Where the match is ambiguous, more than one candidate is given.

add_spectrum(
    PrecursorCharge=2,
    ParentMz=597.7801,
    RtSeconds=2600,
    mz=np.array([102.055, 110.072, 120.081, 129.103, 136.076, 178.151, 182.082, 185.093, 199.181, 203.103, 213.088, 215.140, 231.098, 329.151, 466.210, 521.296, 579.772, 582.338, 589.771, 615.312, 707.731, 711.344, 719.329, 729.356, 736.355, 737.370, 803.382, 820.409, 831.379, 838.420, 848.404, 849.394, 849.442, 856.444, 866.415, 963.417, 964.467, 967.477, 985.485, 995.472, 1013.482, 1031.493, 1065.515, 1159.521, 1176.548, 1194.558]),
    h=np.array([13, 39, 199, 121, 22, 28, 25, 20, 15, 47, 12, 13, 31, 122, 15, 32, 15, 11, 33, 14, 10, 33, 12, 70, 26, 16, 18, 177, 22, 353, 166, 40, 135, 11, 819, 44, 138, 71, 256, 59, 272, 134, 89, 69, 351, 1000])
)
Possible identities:
1) ETDLRNHFY: near certain
Formula: C53H75N15O17
Theoretical neutral mass: 1193.5465 Da
Mass error: -0.7 ppm
Intensity explained: 77%
Bond coverage: 8 of 8
Residues whose order the peaks leave open: none
Assigned peaks:
1194.558 precursor
866.415 b7
838.420 a7
1013.482 b8
985.485 a8
120.081 F immonium
848.404 b7-H2O
964.467 y7
849.442 y6
329.151 y2
1065.515 y8
729.356 b6
995.472 b8-H2O
203.103 a2
849.394 b7-NH3
110.072 H immonium
711.344 b6-H2O
521.296 int(LRNH)
231.098 b2
736.355 y5
182.082 y1
136.076 Y immonium
466.210 y3
615.312 b5
102.055 a1
719.329 y5-NH3
213.088 b2-H2O

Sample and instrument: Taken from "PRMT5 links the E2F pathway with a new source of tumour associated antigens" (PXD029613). Source species: Homo sapiens. No protease step here; the peptides were measured undigested. Instrument of acquisition: Orbitrap Fusion Lumos.